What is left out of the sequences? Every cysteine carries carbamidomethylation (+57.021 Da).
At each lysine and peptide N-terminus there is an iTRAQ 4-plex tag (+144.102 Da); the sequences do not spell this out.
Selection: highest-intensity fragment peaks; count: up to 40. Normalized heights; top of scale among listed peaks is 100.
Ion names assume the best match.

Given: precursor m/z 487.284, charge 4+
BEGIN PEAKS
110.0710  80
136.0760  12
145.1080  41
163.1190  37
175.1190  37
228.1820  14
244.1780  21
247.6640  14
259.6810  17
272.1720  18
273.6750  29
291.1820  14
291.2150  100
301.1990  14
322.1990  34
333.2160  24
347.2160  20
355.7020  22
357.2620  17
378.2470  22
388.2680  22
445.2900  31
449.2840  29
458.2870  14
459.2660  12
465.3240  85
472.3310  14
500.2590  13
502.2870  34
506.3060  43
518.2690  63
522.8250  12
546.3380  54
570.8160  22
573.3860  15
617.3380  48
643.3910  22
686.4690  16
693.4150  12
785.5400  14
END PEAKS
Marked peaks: H immonium (110.0710); tag ion (145.1080); y1 (175.1190); b2(2+) (273.6750); b3(2+) (347.2160); y7(2+) (502.2870); y8(2+) (570.8160); b3 (693.4150)
Putative IDs:
- KEFLHAQEEVKR (0.90)
Mods: only the fixed ones
Molecular formula: C79[13C]9H144N23[15N]3O23
Share of listed intensity explained: 24%
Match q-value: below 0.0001
Organism: Mus musculus

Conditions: Sample: Mus musculus. Digestion was done with trypsin. The experiment used Q Exactive as its mass spectrometer.